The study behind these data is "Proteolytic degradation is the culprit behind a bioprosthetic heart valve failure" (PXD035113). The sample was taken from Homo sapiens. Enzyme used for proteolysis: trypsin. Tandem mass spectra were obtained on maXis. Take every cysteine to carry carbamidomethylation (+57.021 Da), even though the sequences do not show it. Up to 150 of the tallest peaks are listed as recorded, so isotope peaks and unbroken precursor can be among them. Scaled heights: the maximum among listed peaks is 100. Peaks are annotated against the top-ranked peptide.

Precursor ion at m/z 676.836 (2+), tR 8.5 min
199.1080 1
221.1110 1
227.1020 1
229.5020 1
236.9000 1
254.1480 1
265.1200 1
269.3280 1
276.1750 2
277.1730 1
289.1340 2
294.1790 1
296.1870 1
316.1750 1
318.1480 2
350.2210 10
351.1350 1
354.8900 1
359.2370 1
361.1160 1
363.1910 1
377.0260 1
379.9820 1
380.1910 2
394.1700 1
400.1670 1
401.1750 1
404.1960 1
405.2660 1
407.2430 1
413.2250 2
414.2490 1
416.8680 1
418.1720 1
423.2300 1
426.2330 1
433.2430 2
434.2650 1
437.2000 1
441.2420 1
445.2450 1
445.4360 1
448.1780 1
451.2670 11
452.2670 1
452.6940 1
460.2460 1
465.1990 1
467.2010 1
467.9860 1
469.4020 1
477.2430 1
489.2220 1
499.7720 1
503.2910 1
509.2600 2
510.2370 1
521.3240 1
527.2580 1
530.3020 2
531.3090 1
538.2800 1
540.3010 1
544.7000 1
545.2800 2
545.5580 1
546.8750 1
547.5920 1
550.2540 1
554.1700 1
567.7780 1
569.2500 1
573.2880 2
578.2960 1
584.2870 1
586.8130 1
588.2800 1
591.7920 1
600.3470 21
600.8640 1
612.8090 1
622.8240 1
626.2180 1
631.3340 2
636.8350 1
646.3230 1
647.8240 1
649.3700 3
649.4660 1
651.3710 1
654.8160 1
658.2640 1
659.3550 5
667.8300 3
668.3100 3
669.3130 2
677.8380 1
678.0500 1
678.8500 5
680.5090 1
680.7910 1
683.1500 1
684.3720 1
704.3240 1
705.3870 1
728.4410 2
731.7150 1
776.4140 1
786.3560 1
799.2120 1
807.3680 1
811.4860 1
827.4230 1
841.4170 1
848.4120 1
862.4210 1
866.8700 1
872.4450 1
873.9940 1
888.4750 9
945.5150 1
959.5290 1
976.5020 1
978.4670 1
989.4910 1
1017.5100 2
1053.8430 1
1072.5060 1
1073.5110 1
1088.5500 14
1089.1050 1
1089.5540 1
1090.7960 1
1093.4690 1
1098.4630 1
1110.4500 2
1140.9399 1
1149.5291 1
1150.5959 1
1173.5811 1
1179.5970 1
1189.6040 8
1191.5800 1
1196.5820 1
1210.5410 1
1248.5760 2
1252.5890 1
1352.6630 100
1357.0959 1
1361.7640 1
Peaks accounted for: y(4) 503.2910 | y(5) +P 600.3470 | y(6) +K 728.4410 | y(7) +C 888.4750 | y(8) +E 1017.5100 | y(8)++ 509.2600 | y(9) +A 1088.5500 | y(10) +T 1189.6040 | b(2) +YT 265.1200 | b(4) +AE 465.1990 | b(3)-H2O 318.1480 | a(4) 437.2000 | precursor-H2O++ 667.8300 | precursor 1352.6630 | internal-AEC 361.1160 | internal-PQVT 426.2330 | y(9) isotope 1089.5540
Best match: YTAECKPQVTR
Estimated confidence: near certain, 99%
Monoisotopic mass: 1351.6554 Da; Explained intensity: 57%; Backbone bonds with an ion: 7 of 10; Measured neutral mass: 1351.657 Da; Specificity: one end was not made by the enzyme; Residues the ladder does not order: Q8-R11